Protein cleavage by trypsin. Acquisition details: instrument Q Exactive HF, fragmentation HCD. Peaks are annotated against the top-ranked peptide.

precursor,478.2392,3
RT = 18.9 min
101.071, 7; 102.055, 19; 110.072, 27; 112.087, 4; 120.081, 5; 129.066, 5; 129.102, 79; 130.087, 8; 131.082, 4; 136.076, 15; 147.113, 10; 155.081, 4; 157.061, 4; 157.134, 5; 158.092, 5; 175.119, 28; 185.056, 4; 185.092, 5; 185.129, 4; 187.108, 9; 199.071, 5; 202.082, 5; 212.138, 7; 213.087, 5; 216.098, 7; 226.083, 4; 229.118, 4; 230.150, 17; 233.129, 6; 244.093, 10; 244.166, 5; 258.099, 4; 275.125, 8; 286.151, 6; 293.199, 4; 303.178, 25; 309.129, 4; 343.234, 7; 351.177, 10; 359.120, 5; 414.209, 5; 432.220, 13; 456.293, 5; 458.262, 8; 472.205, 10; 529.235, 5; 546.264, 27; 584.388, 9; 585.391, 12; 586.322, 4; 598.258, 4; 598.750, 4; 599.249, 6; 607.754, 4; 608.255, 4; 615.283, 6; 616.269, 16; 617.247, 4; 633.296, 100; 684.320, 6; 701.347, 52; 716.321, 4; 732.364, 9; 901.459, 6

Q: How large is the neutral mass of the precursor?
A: In daltons, 1431.696, from (m/z − 1.00728) × 3.

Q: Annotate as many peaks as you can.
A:
m/z 175.119: y1 +R
m/z 303.178: y2 +Q
m/z 432.220: y3 +E
m/z 546.264: y4 +N
m/z 633.296: y5 +S
m/z 732.364: y6 +V
m/z 230.150: b2 +TK
m/z 343.234: b3 +I
m/z 458.262: b4 +D
m/z 586.322: b5 +Q
m/z 701.347: b6 +D
m/z 351.177: b6²⁺
m/z 158.092: y1-NH3
m/z 286.151: y2-NH3
m/z 414.209: y3-H2O
m/z 529.235: y4-NH3
m/z 615.283: y5-H2O
m/z 616.269: y5-NH3
m/z 212.138: b2-H2O
m/z 684.320: b6-NH3
m/z 187.108: internal VS
m/z 202.082: internal SN
m/z 216.098: internal DQ-CO
m/z 229.118: internal ID
m/z 244.093: internal DQ
m/z 359.120: internal DQD
m/z 472.205: internal IDQD
m/z 101.071: Q immonium
m/z 102.055: E immonium
m/z 112.087: R-NH3 immonium

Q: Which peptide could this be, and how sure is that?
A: TKIDQDVSNEQR
Probability correct: 0.99

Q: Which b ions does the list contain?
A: b2, b3, b4, b5 and b6.

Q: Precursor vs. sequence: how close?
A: Using the theoretical m/z of 478.2391, one obtains an error of +0.3 ppm.

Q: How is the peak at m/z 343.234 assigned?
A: m/z 343.234 is labelled b3, which refers to the first 3 residues (TKI), charge 1+.